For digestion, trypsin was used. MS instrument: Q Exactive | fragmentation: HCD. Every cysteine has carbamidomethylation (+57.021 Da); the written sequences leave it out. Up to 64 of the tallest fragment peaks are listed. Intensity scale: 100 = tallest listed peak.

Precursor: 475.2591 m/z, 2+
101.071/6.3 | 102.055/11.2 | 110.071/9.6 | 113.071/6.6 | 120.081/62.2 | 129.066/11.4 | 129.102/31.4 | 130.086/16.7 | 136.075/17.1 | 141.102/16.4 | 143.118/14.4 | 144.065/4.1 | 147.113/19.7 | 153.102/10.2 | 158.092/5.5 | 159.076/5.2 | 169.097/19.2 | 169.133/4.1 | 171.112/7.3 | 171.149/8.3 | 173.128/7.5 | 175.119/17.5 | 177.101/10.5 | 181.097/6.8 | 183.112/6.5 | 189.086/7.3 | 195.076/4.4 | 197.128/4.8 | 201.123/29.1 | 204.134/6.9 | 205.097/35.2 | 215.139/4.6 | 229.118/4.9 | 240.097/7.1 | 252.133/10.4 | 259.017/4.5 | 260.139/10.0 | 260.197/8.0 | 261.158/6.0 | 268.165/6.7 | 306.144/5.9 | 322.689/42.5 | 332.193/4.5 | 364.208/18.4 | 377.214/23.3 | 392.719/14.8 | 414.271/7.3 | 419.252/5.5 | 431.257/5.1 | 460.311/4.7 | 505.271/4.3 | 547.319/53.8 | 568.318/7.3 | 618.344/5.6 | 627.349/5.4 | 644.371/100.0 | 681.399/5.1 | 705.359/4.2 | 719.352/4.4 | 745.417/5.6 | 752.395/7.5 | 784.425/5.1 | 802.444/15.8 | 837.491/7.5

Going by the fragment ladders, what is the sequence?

The precursor, m/z 475.2591 with charge state 2+, has neutral mass 948.504 Da.

With water plus a proton (19.018) as the starting point, the y ladder from the C-terminus reads:
y1 175.119: +156.101 = R
y3 377.214: +202.095 = a gap consistent with A + M, or T + T
y5 547.319: +170.105 = a gap consistent with A + V, or G + L/I
y6 644.371: +97.052 = P
y7 745.417: +101.046 = T
y8 802.444: +57.027 = G
Beyond the last y ion, up to the whole peptide (MH+): 147.07 = F

b series from the N-terminal end, starting value H+ (1.007):
b2 205.097: +204.090 = a gap consistent with F + G
b3 306.144: +101.047 = T

These steps get as far as FGTP<170.105><202.095>R, leaving the gaps open.

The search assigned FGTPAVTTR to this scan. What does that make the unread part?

AV weighs 170.106, for the gap of 170.105.
TT weighs 202.095, for the gap of 202.095.
Calculated mass 948.503 Da; observed 948.504 Da.

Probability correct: 0.99
Assignments: 644.371 -> y6 | 120.081 -> imm F | 547.319 -> y5 | 322.689 -> y6++ | 205.097 -> b2 | 201.123 -> internal VT | 377.214 -> y3 | 169.097 -> internal PA | 364.208 -> y7-H2O++ | 175.119 -> y1 | 141.102 -> internal PA-CO | 802.444 -> y8 | 392.719 -> y8-H2O++ | 143.118 -> internal AV-CO | 177.101 -> a2 | 173.128 -> internal VT-CO | 171.112 -> internal AV | 268.165 -> internal PAV | 183.112 -> internal VT-H2O | 306.144 -> b3 | 745.417 -> y7 | 158.092 -> y1-NH3 | 627.349 -> y6-NH3 | 159.076 -> internal GT | 784.425 -> y8-H2O